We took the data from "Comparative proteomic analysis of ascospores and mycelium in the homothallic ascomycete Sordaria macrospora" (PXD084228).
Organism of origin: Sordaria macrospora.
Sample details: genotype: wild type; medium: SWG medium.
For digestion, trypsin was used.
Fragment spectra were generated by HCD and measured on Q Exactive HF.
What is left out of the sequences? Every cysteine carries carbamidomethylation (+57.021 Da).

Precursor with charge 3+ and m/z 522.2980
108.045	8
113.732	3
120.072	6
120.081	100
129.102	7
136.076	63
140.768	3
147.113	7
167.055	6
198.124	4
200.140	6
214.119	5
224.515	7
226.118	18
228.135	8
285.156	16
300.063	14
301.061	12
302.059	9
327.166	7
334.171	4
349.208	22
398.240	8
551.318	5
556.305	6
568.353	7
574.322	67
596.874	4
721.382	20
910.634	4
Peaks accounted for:
147.113 y1 +K
349.208 y3 +TT
574.322 y5 +PQ
721.382 y6 +F
398.240 b4
568.353 b6 +LG
129.102 y1-H2O
556.305 y5-H2O
551.318 b6-NH3
198.124 internal PQ-CO
200.140 internal NL-CO
214.119 internal VN
226.118 internal PQ
228.135 internal NL
285.156 internal AVN
327.166 internal PQT
120.081 F immonium
136.076 Y immonium
Leading candidate: IAVNLGYLFPQTTK (90%)
Chemical formula: C74H117N17O20
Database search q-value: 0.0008
Protein match: Ribosome-associated complex subunit SSZ1 (SMACR_01370, A0A8S8ZW18)
Location: 356-369
Protein's organism: Sordaria macrospora
Precursor neutral mass: 1563.872 Da